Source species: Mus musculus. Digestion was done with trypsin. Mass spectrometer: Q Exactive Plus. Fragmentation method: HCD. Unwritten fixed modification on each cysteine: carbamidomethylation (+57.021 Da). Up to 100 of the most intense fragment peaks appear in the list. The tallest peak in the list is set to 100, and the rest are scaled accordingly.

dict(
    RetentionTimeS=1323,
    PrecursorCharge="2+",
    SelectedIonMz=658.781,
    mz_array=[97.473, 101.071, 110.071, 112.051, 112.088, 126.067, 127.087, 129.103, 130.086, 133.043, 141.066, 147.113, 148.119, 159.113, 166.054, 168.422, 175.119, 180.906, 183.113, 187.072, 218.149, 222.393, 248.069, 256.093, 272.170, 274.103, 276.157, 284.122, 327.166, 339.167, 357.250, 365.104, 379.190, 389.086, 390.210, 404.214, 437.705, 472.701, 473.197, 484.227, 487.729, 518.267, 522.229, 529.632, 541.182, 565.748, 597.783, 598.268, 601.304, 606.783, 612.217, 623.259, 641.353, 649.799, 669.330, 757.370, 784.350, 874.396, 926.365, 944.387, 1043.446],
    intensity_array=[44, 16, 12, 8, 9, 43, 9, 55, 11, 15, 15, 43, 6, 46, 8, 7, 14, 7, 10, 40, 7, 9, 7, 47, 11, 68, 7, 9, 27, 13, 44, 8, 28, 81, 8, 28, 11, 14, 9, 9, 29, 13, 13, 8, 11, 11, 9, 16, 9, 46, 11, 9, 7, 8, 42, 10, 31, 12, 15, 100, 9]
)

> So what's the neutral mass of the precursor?
Result 1315.547 Da; calc: (m/z − 1.00728) × 2.

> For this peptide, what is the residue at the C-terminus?
The residue is lysine (K).

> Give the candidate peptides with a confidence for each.
* ADSVCDGHAAGQ[Deamidated]K: 98%

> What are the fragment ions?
[(147.11, "y1"), (276.16, "y2"), (404.21, "y4"), (669.33, "y7"), (784.35, "y8"), (944.39, "y9"), (472.70, "y9^2+"), (1043.45, "y10"), (522.23, "y10^2+"), (565.75, "y11^2+"), (623.26, "y12^2+"), (187.07, "b2"), (274.10, "b3"), (129.10, "y1-H2O"), (130.09, "y1-NH3"), (926.37, "y9-H2O"), (256.09, "b3-H2O"), (110.07, "Imm-H"), (133.04, "Imm-C(cam)")]

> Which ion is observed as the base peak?
At m/z 944.387: y9, corresponding to the last 9 residues (CDGHAAGQK), charge 1+.